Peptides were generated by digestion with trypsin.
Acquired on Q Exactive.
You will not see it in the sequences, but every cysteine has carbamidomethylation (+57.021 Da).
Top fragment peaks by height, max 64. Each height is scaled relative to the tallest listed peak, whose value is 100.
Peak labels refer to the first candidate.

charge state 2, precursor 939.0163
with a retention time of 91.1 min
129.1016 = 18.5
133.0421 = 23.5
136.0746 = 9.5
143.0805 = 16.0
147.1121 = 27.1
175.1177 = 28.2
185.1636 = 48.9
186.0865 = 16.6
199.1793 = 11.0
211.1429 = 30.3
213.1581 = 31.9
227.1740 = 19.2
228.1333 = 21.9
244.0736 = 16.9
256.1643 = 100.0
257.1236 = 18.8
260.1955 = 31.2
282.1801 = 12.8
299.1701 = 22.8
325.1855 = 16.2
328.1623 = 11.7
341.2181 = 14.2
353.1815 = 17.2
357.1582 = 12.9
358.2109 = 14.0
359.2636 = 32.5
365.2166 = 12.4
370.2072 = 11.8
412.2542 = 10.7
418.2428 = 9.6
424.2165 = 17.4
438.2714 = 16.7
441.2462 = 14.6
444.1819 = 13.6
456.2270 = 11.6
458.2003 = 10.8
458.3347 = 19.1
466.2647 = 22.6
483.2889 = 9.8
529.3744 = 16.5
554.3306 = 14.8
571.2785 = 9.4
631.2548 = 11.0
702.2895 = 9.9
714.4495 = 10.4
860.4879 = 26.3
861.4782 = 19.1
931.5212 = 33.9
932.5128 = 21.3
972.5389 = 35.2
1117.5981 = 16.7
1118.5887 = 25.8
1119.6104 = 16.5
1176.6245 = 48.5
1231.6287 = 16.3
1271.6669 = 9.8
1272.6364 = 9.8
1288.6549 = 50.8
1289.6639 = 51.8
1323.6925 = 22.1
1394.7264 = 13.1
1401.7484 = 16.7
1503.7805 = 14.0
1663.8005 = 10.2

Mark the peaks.
ion	m/z
y1 +K	147.1121
y2 +L	260.1955
y3 +V	359.2636
y4 +V	458.3347
y5 +A	529.3744
y7 +NA	714.4495
y10 +GSN	972.5389
y11 +F	1119.6104
y12 +G	1176.6245
y13 +F	1323.6925
y14 +A	1394.7264
b2 +AA	143.0805
b3 +L	256.1643
b5 +LN	483.2889
b6 +A	554.3306
y1-H2O	129.1016
b5-NH3	466.2647
NAA internal	257.1236
LNA internal	299.1701
LLN internal	341.2181
ALLN internal	412.2542

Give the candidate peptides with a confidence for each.
AALLNAFGFGSNNAAVVLK
Chance of being right: 95%
Likely co-fragmented peptide: LVCTLGNWATQTLLER [z=2] - y1 175.1177, b2 213.1581, y8 931.5212, y9 1117.5981, y10 1231.6287, y11 1288.6549, y12 1401.7484